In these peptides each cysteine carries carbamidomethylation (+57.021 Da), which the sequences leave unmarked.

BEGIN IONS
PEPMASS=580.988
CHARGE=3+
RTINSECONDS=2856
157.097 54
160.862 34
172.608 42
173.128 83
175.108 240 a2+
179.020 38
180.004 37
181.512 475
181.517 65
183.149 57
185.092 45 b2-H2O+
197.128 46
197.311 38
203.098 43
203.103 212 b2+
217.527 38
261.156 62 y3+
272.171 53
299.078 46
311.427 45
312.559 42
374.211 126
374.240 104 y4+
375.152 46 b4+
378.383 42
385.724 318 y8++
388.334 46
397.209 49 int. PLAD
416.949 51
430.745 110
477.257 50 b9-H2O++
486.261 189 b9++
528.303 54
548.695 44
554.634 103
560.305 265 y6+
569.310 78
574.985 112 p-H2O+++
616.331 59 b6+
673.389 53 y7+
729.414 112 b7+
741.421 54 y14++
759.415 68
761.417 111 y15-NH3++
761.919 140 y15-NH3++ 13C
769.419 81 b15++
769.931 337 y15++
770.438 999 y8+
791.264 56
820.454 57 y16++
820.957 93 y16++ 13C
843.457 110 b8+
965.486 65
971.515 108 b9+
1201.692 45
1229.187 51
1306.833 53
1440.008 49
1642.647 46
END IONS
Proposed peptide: TTGDKILNQPLADIGGK
How sure: secure, 99%
PTMs: none | Calculated mass: 1739.9418 Da | Explained intensity: 63% | From protein: Porphobilinogen deaminase, chloroplastic (CHLRE_16g663900v5, A8JFB1) | Observed mass: 1739.942 Da

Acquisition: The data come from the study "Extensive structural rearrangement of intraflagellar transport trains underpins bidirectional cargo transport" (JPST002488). Source organism: Chlamydomonas reinhardtii. The sample: strain: CC-4422 (dhc1b-3, mt+); genotype: dhc1b-3 temperature-sensitive dynein-2 heavy chain mutant; material: cilia; treatment: 34 °C for 10 hours, in situ DSSO cross-linking; medium: Tris-acetate-phosphate (TAP); extract: DSSO cross-linked peptides, size exclusion chromatography fraction; fraction: SEC B12. Proteolytic enzyme: trypsin. Spectrometer: Orbitrap Eclipse.